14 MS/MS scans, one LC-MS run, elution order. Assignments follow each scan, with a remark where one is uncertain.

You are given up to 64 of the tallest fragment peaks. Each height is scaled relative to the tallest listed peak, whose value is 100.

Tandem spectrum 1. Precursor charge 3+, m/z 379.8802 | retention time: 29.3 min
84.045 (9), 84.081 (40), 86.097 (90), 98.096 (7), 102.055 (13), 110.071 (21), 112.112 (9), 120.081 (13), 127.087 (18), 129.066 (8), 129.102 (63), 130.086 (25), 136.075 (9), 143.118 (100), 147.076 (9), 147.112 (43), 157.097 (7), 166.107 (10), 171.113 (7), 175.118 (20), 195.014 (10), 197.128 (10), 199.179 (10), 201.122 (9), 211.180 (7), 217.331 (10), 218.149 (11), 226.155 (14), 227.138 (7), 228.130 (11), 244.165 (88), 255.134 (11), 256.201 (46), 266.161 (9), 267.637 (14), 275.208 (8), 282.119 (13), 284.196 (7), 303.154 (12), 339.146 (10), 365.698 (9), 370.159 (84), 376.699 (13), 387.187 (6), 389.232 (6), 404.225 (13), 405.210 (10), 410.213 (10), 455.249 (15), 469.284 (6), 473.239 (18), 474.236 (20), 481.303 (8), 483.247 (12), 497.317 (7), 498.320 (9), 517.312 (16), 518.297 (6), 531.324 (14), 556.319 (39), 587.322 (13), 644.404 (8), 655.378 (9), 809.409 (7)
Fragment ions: 84.08 is immonium K-NH3; 86.10 is immonium L/I; 110.07 is immonium H; 112.11 is a_1; 129.10 is y_1-H2O; 130.09 is y_1-NH3; 147.11 is y_1; 227.14 is a_2; 255.13 is b_2; 275.21 is y_2; 282.12 is internal SGH; 370.16 is b_3; 410.21 is internal SGHK; 455.25 is a_4; 469.28 is y_4; 483.25 is b_4; 556.32 is y_5; 655.38 is y_6
Possible identities:
1. (+26)-IDDIVSGHKK (highly likely, 85%)
2. none of these (less likely, 15%)
Matched intensity: 42%
Backbone bonds with an ion: 7 of 9
From protein: T-complex protein 1 subunit gamma (Cct3, P80318)
Species: Mus musculus
Observed mass: 1136.619 Da

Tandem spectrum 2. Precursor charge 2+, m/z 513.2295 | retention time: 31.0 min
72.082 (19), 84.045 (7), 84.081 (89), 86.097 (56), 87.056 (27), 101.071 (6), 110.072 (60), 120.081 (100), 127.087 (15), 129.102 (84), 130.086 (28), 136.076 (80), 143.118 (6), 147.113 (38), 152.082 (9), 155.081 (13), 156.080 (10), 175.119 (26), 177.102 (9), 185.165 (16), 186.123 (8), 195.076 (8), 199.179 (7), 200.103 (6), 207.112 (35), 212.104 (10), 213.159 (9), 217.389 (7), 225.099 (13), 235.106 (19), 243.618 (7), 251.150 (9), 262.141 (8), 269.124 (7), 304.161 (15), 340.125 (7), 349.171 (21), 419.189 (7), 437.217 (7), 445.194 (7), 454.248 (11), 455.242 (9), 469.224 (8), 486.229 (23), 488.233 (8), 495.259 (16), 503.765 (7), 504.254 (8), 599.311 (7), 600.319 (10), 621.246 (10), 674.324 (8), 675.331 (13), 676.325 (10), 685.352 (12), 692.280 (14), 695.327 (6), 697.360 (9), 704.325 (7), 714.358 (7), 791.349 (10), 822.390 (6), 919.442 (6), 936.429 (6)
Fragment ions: 72.08 is immonium V; 84.05 is immonium E-H2O; 120.08 is immonium F; 175.12 is y_1; 207.11 is a_2; 235.11 is b_2; 304.16 is y_2; 419.19 is y_3; 621.25 is y_5; 692.28 is y_6; 791.35 is y_7
Possible identities:
1. SFVASN(deam)DER (more likely than not, 80%)
2. none of these (less likely, 20%)
Observed mass: 1024.444 Da

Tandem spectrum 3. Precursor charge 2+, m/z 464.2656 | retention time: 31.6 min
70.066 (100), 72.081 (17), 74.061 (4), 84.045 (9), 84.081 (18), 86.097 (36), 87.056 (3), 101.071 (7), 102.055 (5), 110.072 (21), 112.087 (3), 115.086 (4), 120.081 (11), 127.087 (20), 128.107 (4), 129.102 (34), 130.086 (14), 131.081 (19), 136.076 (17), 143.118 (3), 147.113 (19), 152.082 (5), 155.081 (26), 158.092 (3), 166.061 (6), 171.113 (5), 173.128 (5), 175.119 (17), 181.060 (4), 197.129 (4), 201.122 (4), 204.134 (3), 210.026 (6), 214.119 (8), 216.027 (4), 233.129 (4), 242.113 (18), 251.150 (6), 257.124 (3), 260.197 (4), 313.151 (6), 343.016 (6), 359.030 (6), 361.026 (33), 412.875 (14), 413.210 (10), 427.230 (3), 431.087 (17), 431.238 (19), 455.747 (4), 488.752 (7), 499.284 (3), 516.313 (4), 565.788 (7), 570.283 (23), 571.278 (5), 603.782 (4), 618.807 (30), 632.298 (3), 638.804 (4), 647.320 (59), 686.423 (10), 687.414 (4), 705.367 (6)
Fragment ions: 72.08 is immonium V; 84.05 is immonium Q-NH3; 84.08 is immonium K-NH3; 86.10 is immonium L/I; 101.07 is immonium Q; 129.10 is y_1-H2O; 130.09 is y_1-NH3; 147.11 is y_1; 214.12 is a_2; 242.11 is b_2; 260.20 is y_2; 313.15 is b_3; 499.28 is y_4-NH3; 516.31 is y_4; 686.42 is y_6
Possible identities:
1. (+26)-SQAVQQLK (more likely than not, 65%)
2. none of these (less likely, 35%)
Observed mass: 926.517 Da

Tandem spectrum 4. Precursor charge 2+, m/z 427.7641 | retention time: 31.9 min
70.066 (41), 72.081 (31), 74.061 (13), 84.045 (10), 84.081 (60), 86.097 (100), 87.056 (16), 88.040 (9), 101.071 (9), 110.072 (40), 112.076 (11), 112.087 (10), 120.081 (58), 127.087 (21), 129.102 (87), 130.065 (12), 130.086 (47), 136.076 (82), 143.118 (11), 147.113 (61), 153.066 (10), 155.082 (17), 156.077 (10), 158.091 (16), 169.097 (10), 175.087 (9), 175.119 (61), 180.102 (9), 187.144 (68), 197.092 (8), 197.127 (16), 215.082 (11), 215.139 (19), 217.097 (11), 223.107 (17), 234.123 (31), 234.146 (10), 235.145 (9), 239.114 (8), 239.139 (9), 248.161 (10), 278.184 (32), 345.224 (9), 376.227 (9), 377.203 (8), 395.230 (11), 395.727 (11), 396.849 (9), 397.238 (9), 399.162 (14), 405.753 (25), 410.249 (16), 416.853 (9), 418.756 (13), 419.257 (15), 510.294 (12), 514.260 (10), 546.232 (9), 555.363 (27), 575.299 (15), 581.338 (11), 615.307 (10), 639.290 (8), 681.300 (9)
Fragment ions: 70.07 is immonium P; 72.08 is immonium V; 74.06 is immonium T; 86.10 is immonium L/I; 112.09 is immonium R-NH3; 158.09 is y_1-NH3; 175.12 is y_1; 278.18 is y_5++; 345.22 is y_3; 418.76 is prec-H2O++; 555.36 is y_5; 581.34 is b_5
Possible identities:
1. (ac)-RTPIAVR (less likely, 25%)
2. none of these (more likely than not, 75%)
Observed mass: 853.514 Da

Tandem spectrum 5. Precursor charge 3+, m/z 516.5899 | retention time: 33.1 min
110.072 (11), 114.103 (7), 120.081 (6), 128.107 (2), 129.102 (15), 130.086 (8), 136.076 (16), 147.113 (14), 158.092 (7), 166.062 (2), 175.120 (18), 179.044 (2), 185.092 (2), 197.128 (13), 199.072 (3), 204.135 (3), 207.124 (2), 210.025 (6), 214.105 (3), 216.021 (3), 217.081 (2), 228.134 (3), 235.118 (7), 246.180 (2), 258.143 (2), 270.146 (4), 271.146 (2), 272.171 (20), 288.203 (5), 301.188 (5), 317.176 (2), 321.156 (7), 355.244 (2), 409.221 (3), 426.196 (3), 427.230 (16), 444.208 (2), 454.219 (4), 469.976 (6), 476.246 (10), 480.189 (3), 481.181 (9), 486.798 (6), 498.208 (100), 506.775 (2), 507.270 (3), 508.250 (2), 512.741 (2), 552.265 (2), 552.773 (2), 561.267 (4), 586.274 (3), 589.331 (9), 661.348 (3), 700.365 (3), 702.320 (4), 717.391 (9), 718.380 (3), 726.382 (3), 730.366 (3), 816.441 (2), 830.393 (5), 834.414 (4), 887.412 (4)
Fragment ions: 110.07 is immonium H; 120.08 is immonium F; 128.11 is a_1; 129.10 is y_1-H2O; 130.09 is y_1-NH3; 147.11 is y_1; 207.12 is internal PH-CO; 235.12 is internal PH; 409.22 is b_3-H2O; 427.23 is b_3; 444.21 is y_3; 498.21 is y_4-NH3; 508.25 is b_9-H2O++; 512.74 is y_9++; 552.77 is b_10++; 561.27 is y_10++; 586.27 is y_5; 661.35 is b_5; 830.39 is y_7; 887.41 is y_8
Possible identities:
1. (ac)-IRDPHGPFAAC(cam)HK (more likely than not, 80%)
2. none of these (less likely, 20%)
Observed mass: 1546.748 Da

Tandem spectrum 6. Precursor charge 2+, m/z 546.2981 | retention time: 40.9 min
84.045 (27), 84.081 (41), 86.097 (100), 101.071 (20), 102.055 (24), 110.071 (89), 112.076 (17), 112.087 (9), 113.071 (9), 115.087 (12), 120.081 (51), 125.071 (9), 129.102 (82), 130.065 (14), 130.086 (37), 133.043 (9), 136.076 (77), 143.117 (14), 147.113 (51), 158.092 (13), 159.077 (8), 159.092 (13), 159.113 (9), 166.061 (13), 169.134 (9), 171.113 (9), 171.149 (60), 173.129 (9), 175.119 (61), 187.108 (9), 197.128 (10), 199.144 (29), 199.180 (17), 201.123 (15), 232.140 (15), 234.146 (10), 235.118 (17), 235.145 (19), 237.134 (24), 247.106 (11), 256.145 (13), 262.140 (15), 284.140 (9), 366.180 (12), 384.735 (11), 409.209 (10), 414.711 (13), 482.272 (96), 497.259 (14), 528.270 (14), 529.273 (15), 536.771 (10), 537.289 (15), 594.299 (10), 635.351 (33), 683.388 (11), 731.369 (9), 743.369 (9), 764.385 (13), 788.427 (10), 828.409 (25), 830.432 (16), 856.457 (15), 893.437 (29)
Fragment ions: no ion series assigned
Possible identities: none found
Observed mass: 1090.582 Da

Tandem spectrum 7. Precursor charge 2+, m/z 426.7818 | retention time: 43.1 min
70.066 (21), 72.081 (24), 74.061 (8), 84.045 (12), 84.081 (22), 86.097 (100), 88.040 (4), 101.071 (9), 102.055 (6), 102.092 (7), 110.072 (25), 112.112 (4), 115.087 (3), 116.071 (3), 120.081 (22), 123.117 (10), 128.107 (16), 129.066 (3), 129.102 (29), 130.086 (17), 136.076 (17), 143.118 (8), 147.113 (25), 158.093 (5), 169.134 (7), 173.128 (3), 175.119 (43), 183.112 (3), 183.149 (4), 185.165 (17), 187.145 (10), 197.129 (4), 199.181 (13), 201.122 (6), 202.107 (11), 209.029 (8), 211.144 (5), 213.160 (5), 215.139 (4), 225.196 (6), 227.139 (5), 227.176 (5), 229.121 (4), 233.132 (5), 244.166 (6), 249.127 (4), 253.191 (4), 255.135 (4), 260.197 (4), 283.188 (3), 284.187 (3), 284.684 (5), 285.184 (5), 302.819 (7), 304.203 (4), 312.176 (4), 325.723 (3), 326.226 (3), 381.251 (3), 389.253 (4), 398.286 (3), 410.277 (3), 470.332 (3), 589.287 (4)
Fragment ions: 70.07 is immonium P; 84.08 is immonium K-NH3; 86.10 is immonium L/I; 88.04 is immonium D; 112.11 is a_1; 129.10 is y_1-H2O; 130.09 is y_1-NH3; 147.11 is y_1; 227.14 is a_2; 255.14 is b_2; 260.20 is y_2; 470.33 is y_4
Possible identities:
1. (+26)-IDKPILK (about even, 40%)
2. none of these (about even, 60%)
Observed mass: 851.549 Da

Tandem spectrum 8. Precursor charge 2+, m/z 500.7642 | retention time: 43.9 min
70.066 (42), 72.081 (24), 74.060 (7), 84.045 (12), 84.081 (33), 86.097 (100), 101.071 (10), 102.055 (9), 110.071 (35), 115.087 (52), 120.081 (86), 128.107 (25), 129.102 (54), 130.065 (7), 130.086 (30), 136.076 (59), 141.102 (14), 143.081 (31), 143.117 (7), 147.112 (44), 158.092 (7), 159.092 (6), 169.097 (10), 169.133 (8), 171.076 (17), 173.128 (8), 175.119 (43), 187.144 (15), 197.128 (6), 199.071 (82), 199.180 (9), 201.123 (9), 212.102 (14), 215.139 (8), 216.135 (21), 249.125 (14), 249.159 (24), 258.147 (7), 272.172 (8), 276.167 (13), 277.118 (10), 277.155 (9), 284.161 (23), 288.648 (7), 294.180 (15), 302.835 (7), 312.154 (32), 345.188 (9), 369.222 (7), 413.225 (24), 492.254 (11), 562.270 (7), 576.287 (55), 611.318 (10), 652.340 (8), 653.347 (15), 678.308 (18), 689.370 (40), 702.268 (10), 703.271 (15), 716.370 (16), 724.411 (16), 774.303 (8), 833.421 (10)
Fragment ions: 74.06 is immonium T; 86.10 is immonium L/I; 110.07 is immonium H; 136.08 is immonium Y; 158.09 is y_1-NH3; 171.08 is a_2; 175.12 is y_1; 199.07 is b_2; 249.16 is internal LY-CO; 276.17 is y_2; 277.16 is internal LY; 284.16 is a_3; 288.65 is y_4++; 312.15 is b_3; 345.19 is y_5++; 413.23 is y_3; 492.25 is prec-NH3++; 576.29 is y_4; 689.37 is y_5
Possible identities:
1. (+26)-DGLLYHTR (more likely than not, 80%)
2. none of these (less likely, 20%)
Observed mass: 999.514 Da

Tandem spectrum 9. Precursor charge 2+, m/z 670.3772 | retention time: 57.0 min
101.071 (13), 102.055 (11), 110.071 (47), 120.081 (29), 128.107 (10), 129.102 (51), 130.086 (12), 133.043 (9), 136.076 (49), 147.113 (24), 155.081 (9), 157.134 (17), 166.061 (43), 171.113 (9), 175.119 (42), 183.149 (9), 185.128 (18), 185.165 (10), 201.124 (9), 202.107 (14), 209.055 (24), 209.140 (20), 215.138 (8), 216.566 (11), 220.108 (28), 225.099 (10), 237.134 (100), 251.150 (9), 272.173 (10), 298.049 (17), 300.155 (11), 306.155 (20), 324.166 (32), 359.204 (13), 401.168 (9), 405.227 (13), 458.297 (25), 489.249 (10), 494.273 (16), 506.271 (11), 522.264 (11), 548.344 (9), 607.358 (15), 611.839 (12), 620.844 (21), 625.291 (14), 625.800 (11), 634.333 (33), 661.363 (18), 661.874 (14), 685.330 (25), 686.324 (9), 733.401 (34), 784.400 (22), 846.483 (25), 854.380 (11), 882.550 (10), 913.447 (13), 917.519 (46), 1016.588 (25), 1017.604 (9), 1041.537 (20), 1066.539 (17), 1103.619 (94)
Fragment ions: 110.07 is immonium H; 120.08 is immonium F; 157.13 is internal AI-CO; 171.11 is internal VA; 175.12 is y_1; 185.13 is internal AI; 209.14 is a_2; 225.10 is internal HS; 237.13 is b_2; 306.16 is b_3-H2O; 324.17 is b_3; 405.23 is b_4-H2O; 489.25 is y_4-NH3; 494.27 is b_5; 506.27 is y_4; 607.36 is b_6; 611.84 is y_12-H2O++; 620.84 is y_12++; 634.33 is y_6; 661.36 is prec-H2O++; 733.40 is y_7; 846.48 is y_8; 917.52 is y_9; 1016.59 is y_10; 1103.62 is y_11
Possible identities:
1. VHSVAIVGAPFSR (almost certain, 99%)
Matched intensity: 53%
Backbone bonds with an ion: 9 of 12
From protein: Arginase-2, mitochondrial (Arg2, O08691)
Species: Mus musculus
Observed mass: 1338.740 Da

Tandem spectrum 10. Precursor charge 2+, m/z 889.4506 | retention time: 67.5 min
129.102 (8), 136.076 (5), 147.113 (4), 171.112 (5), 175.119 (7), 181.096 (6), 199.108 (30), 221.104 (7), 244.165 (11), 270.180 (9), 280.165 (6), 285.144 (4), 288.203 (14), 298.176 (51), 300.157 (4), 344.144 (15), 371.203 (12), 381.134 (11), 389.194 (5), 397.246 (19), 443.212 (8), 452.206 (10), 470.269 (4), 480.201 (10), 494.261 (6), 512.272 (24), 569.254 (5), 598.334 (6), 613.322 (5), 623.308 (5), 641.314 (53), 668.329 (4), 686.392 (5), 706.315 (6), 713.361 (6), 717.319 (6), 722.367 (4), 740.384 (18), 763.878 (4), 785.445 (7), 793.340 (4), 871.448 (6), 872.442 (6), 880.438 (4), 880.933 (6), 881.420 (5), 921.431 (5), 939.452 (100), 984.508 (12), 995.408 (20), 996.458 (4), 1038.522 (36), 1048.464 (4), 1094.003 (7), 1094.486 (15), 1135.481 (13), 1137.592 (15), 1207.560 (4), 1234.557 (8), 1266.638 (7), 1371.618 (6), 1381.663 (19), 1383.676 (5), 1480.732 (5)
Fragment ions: 129.10 is y_1-H2O; 147.11 is y_1; 171.11 is a_2; 181.10 is b_2-H2O; 199.11 is b_2; 270.18 is a_3; 280.17 is b_3-H2O; 298.18 is b_3; 344.14 is internal VDE; 371.20 is y_3; 397.25 is b_4; 443.21 is internal VVDE; 470.27 is y_4; 494.26 is b_5-H2O; 512.27 is b_5; 569.25 is internal PEDQV; 598.33 is y_5; 613.32 is a_6; 623.31 is b_6-H2O; 641.31 is b_6; 706.32 is internal PEDQVH; 713.36 is y_6; 722.37 is b_7-H2O; 740.38 is b_7; 763.88 is b_14-H2O++; 880.44 is prec-H2O++; 880.93 is prec-NH3++; 921.43 is y_8-H2O; 939.45 is y_8; 1038.52 is y_9; 1137.59 is y_10; 1266.64 is y_11; 1381.66 is y_12; 1480.73 is y_13
Possible identities:
1. (ac)-VGVVDEVVPEDQVHSK (highly likely, 85%)
2. none of these (less likely, 15%)
Matched intensity: 69%
Backbone bonds with an ion: 12 of 15
From protein: Enoyl-CoA delta isomerase 1, mitochondrial (Eci1, P42125)
Species: Mus musculus
Observed mass: 1776.887 Da

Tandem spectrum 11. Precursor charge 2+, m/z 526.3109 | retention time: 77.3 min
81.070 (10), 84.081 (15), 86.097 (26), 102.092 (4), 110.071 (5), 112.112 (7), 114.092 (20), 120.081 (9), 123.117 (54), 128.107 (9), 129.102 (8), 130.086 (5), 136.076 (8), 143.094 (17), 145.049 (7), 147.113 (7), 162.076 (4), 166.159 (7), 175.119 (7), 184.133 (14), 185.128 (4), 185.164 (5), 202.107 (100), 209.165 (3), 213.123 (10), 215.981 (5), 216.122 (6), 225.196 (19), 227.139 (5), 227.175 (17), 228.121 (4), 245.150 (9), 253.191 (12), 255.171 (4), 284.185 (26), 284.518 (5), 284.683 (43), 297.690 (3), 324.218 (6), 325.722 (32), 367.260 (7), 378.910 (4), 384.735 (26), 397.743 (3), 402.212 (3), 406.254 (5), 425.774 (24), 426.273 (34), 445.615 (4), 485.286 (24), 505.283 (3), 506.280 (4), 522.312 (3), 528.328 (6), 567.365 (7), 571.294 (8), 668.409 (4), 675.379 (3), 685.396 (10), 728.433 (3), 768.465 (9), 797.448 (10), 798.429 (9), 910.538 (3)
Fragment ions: 84.08 is immonium K-NH3; 86.10 is immonium L/I; 110.07 is immonium H; 114.09 is a_1; 129.10 is y_1-H2O; 130.09 is y_1-NH3; 147.11 is y_1; 227.18 is a_2; 255.17 is b_2; 668.41 is y_6; 797.45 is y_7; 910.54 is y_8
Possible identities:
1. (ac)-VLEALHSIK (about even, 40%)
2. none of these (about even, 60%)
Observed mass: 1050.607 Da

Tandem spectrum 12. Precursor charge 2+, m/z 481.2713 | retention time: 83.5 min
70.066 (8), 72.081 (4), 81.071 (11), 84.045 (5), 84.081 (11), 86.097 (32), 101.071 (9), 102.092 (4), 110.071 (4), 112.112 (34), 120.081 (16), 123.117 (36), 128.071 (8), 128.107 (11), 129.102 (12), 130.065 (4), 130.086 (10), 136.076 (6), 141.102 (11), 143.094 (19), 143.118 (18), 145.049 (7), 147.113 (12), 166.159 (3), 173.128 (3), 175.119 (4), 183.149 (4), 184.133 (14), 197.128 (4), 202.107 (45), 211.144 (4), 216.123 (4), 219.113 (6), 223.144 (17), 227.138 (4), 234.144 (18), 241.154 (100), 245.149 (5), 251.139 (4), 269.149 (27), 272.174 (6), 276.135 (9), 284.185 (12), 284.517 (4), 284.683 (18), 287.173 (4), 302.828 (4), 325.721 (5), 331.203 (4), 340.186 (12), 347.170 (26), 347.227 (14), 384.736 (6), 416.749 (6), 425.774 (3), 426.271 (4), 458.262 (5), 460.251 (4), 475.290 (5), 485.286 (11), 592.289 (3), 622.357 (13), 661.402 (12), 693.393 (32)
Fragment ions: 84.05 is immonium E-H2O; 84.08 is immonium K-NH3; 86.10 is immonium L/I; 101.07 is immonium Q; 120.08 is immonium F; 128.07 is a_1; 129.10 is y_1-H2O; 130.09 is y_1-NH3; 147.11 is y_1; 234.14 is y_2; 241.15 is a_2; 251.14 is b_2-H2O; 269.15 is b_2; 340.19 is b_3; 347.17 is internal AFQ; 347.23 is y_3; 458.26 is y_4-NH3; 460.25 is internal LAFQ; 475.29 is y_4; 622.36 is y_5; 693.39 is y_6
Possible identities:
1. (+26)-ELAFQISK (more likely than not, 80%)
2. none of these (less likely, 20%)
Observed mass: 960.528 Da

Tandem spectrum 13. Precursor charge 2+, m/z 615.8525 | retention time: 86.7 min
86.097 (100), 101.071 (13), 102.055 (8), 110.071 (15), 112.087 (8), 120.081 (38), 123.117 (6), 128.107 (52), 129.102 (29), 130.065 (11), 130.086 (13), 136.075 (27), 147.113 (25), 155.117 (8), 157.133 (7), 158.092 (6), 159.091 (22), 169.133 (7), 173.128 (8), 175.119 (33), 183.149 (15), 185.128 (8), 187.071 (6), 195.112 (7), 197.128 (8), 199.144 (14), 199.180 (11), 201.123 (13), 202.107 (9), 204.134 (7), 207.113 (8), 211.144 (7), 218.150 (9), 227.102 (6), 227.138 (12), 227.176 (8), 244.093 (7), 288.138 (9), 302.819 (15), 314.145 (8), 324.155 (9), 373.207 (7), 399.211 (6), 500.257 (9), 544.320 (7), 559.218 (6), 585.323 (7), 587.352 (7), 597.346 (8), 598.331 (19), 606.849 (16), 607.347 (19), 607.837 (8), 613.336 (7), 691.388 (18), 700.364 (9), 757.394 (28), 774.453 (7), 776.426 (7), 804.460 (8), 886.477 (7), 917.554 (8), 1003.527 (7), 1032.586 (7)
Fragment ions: 86.10 is immonium L/I; 101.07 is immonium Q; 112.09 is immonium R-NH3; 120.08 is immonium F; 158.09 is y_1-NH3; 175.12 is y_1; 314.15 is b_2; 544.32 is y_5; 606.85 is prec-H2O++; 607.35 is prec-H2O++ iso1; 691.39 is y_6; 886.48 is b_7; 917.55 is y_8; 1032.59 is y_9
Possible identities:
1. (ac)-RDLLFQALGR (more likely than not, 70%)
2. none of these (less likely, 30%)
Observed mass: 1229.690 Da

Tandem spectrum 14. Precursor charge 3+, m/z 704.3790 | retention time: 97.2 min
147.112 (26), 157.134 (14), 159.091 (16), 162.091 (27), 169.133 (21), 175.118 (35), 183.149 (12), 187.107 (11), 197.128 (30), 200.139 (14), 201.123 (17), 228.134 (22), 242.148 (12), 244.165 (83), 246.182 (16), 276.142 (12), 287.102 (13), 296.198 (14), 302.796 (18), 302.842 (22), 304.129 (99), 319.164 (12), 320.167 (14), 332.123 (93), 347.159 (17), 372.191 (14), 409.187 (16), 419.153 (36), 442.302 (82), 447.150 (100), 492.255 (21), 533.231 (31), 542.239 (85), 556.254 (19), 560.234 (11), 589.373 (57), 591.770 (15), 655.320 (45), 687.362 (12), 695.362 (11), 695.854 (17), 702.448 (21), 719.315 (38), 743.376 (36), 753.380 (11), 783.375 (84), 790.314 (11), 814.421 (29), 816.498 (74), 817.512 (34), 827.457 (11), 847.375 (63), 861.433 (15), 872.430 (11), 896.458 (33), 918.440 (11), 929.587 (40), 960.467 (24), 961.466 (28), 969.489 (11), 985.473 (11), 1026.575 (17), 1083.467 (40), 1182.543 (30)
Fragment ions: no ion series assigned
Possible identities: none found
Observed mass: 2110.115 Da

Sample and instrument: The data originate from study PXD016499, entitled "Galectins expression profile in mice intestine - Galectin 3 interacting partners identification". Taxonomy: Mus musculus. For digestion, trypsin was used. The fragmentation method was HCD.